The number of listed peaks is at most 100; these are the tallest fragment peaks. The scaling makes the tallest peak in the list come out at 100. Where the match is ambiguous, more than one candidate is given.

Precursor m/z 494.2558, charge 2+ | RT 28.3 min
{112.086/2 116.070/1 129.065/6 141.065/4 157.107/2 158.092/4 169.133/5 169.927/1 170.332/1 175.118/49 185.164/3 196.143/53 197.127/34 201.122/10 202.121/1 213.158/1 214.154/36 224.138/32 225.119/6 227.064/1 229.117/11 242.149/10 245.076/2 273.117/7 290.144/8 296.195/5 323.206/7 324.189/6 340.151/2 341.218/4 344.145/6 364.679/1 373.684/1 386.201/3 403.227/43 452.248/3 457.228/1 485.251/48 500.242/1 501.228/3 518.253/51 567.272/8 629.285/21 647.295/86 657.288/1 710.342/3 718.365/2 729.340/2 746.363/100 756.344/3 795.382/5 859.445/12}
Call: QLVEDLDR
P(correct): 0.99
Intensity explained: 83%
Bonds covered: 7 of 7
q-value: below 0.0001
Order not fixed by the main ion series: none
What each peak is: imm(R-NH3) 112.09, y1-H2O 157.11, y1-NH3 158.09, y1 175.12, internal LV-CO 185.16, internal VE-CO 201.12, internal LV 213.16, a2 214.15, b2-H2O 224.14, b2-NH3 225.12, internal ED-H2O 227.06, internal VE 229.12, b2 242.15, internal ED 245.08, y2-NH3 273.12, y2 290.14, b3-H2O 323.21, b3-NH3 324.19, b3 341.22, internal VED 344.15, y6-H2O++ 364.68, y6++ 373.68, y3-NH3 386.20, y3 403.23, b4-H2O 452.25, internal LVED 457.23, parent-H2O++ 485.25, y4-H2O 500.24, y4-NH3 501.23, y4 518.25, b5-H2O 567.27, y5-H2O 629.29, y5 647.30, y6-NH3 729.34, y6 746.36, b7-H2O 795.38, y7 859.45

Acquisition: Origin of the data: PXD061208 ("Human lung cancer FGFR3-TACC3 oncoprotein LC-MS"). The sample material stems from Homo sapiens. Peptides were produced with trypsin as the protease. Spectra were acquired by HCD fragmentation; the instrument was Orbitrap Exploris 480.